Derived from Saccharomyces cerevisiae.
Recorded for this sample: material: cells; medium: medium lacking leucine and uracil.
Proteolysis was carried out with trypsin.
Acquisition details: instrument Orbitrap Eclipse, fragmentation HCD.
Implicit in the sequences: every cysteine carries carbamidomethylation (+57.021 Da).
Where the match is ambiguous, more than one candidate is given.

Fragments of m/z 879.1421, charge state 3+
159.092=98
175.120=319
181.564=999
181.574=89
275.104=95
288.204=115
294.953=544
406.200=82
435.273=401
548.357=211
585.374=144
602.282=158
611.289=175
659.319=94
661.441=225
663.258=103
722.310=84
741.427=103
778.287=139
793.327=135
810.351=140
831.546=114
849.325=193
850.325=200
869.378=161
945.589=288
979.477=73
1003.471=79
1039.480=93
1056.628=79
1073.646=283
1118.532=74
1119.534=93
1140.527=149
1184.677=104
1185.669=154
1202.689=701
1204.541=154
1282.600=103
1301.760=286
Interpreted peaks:
159.092 W immonium
175.120 y1
288.204 y2
435.273 y3
548.357 y4
602.282 b10-H2O++
611.289 b10++
659.319 b11-NH3++
661.441 y5
793.327 b6-NH3
810.351 b6
831.546 y6
945.589 y7
979.477 b16-NH3++
1003.471 b8-NH3
1056.628 y8-NH3
1073.646 y8
1184.677 y9-H2O
1185.669 y9-NH3
1202.689 y9
1204.541 b10-NH3
1301.760 y10
Top hit: QEWQHTPLSNLVEQNK[Acetyl]LIFIR
Match probability: 0.99
Monoisotopic mass: 2634.3918 Da
Precursor mass error: +4.8 ppm
Share of listed intensity explained: 56%
Cleavages seen: 12 of 20
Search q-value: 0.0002
Source protein: Protein SDS23 (SDS23, P53172)
Taxon: Saccharomyces cerevisiae
Residues the ladder does not order: Q1-T6, P7-N10